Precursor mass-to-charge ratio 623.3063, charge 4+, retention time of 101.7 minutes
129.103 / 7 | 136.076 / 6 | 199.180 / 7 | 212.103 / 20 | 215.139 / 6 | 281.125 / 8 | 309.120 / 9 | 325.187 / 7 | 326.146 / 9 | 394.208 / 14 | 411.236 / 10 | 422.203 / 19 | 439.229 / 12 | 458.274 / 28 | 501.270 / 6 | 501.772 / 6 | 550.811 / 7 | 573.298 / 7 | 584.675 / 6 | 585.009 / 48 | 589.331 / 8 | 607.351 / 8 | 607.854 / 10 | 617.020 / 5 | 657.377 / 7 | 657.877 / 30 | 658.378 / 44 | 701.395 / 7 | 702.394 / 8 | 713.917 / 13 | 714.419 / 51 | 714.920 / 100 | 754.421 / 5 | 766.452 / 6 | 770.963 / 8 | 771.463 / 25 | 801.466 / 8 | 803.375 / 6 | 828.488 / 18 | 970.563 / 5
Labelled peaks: y14++ (803.375); b7 (754.421)
Best match: LRDLQGAMDDLDADMKEVEAVR
Certainty: possible, 60%
Apparently also in the isolation window: GGPNIITLADIVKDPVSR, charge 3, m/z 622.36; its peaks: b3 (212.103); b4 (326.146); b5 (439.229); y4 (458.274); y5 (573.298); y6 (701.395)

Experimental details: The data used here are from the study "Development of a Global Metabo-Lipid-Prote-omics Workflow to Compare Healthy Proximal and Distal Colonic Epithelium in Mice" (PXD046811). The sample is from Mus musculus. Experimental condition: genotype: wild type; health: healthy. The sample was digested using trypsin. Precursors were fragmented using HCD; instrument: Q Exactive HF-X.